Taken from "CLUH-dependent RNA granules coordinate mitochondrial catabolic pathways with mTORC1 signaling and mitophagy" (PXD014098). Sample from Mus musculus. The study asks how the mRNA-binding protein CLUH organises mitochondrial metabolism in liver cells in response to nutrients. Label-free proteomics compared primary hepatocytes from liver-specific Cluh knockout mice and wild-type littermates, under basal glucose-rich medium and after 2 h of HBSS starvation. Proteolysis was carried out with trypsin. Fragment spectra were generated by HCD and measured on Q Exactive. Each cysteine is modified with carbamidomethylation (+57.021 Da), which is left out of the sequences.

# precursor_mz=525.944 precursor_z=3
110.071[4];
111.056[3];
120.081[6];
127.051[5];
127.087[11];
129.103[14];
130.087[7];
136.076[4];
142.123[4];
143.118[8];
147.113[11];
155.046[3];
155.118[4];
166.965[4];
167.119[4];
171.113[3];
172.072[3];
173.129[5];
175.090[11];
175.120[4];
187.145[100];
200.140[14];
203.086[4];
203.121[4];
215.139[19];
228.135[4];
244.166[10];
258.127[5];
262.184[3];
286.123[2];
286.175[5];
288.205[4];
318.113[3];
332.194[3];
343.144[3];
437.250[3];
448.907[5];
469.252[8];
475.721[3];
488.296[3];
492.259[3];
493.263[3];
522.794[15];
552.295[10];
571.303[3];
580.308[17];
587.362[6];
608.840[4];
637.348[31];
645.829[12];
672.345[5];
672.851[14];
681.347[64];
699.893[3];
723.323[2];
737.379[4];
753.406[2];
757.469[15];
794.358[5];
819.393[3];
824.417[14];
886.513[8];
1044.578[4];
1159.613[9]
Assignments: 147.113 -> y1 +K | 332.194 -> y3 +GQ | 488.296 -> y4 +R | 587.362 -> y5 +V | 757.469 -> y7 +GL | 886.513 -> y8 +E | 1044.578 -> y10 +GT | 522.794 -> y10++ | 1159.613 -> y11 +D | 580.308 -> y11++ | 645.829 -> y12++ +M | 681.347 -> y13++ +A | 492.259 -> y14+++ +I | 215.139 -> b2 +TI | 286.175 -> b3 +A | 129.103 -> y1-H2O | 130.087 -> y1-NH3 | 571.303 -> y11-H2O++ | 672.345 -> y13-H2O++ | 187.145 -> a2 | 143.118 -> internal GL-CO | 171.113 -> internal GL | 175.090 -> internal AM-CO | 203.086 -> internal AM | 318.113 -> internal AMD
Matches:
- TIAMDGTEGLVRGQK, probability 0.99
PTMs: none
Explained intensity: 61%
Bond coverage: 11 of 14
Source protein: ATP synthase F(1) complex catalytic subunit beta, mitochondrial (Atp5f1b, P56480)
Location: 110-124
Observed mass: 1574.810 Da